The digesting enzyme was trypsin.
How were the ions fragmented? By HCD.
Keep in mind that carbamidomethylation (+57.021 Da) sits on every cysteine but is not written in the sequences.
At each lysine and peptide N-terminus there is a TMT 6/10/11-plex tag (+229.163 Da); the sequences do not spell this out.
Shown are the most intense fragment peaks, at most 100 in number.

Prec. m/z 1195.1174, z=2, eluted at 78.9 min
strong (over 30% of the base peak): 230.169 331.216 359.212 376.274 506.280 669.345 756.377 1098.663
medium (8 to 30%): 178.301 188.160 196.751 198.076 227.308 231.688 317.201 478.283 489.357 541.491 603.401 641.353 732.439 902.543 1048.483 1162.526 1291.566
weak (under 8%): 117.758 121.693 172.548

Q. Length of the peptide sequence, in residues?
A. A total of 16 residues.

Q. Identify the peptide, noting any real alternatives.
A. EFYSYENEPVGIENLK - very high, 99%

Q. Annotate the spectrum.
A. 230.169 [tag ion]; 331.216 [a1]; 359.212 [b1]; 376.274 [y1]; 478.283 [a2]; 489.357 [y2]; 506.280 [b2]; 603.401 [y3]; 641.353 [a3]; 669.345 [b3]; 732.439 [y4]; 756.377 [b4]; 902.543 [y6]; 1048.483 [b6]; 1098.663 [y8]; 1162.526 [b7]; 1291.566 [b8]